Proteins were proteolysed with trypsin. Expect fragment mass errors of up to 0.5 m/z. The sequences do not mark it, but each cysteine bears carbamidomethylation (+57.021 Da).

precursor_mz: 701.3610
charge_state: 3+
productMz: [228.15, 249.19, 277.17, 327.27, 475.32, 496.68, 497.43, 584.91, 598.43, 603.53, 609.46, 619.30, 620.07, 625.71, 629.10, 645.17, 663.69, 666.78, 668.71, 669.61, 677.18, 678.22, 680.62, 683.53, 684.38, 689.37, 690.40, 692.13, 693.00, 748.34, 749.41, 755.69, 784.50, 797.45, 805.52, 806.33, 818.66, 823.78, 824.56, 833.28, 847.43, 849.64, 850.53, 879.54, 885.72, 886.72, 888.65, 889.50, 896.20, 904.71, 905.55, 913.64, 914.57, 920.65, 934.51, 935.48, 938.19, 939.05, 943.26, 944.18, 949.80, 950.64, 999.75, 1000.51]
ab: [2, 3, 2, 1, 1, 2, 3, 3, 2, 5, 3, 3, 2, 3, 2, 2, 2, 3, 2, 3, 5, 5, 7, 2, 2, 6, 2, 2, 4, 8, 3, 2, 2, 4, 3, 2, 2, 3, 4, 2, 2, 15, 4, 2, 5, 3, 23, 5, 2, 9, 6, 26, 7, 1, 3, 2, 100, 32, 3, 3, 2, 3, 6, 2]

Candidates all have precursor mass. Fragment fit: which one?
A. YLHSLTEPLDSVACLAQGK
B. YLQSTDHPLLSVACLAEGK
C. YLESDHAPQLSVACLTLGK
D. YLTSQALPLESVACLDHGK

It's B: YLQSTDHPLLSVACLAEGK.

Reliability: high
Peak assignments:
249.19 a2
584.91 b10++
677.18 y6
748.34 y7
749.41 y7 13C
849.64 y16++
904.71 y17-H2O++
913.64 y17++
934.51 y9
935.48 y9 13C